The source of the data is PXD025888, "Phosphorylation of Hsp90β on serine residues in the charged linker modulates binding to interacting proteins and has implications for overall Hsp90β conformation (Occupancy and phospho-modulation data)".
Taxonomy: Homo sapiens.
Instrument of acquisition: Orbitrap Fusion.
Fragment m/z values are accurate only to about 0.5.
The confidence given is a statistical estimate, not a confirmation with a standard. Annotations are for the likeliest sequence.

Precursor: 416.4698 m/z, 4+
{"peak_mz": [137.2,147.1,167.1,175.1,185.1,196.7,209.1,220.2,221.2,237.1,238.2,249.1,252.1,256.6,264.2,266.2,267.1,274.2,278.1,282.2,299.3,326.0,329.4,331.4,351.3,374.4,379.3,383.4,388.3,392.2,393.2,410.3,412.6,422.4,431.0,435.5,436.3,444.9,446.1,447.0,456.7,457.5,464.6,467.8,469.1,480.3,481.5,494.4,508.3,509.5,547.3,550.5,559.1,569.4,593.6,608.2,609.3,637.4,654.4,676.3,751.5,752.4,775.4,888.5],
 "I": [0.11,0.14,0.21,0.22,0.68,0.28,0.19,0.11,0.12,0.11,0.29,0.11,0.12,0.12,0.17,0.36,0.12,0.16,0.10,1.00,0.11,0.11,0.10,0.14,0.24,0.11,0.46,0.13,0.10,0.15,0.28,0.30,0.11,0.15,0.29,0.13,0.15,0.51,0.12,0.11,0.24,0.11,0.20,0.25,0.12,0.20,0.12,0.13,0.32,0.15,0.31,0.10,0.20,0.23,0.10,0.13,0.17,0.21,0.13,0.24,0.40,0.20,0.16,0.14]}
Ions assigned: y1 +R[Label:13C(6)15N(4)] 185.1, y2 +P 282.2, y3 +Q 410.3, y4 +H 547.3, y5 +E 676.3, y6 +V 775.4, y6 2+ 388.3, y7 2+ +H 456.7, b2 +R[Label:13C(6)15N(4)]V 266.2, b3 +L 379.3, b4 +E 508.3, b5 +E 637.4, b6 +N 751.5, b7 +H 888.5, b7 2+ 444.9, b8 2+ +V 494.4, b9 2+ +E 559.1, y1-H2O 167.1, y3-H2O 392.2, b2-NH3 249.1, a2 238.2, a3 351.3, a4 480.3, b6 isotope 752.4
Possible peptides:
1. R[Label:13C(6)15N(4)]VLEENHVEHQPR[Label:13C(6)15N(4)] 99%
PTMs: a heavy SILAC label on R1 and a heavy SILAC label on R13
Elemental formula: C57[13C]12H111N17[15N]8O22
Theoretical neutral mass: 1661.8501 Da
Mass error: +0.0 ppm
Cleavages seen: 11 of 12
Species: Homo sapiens
Neutral mass: 1661.850 Da
Residues whose order the peaks leave open: R1-V2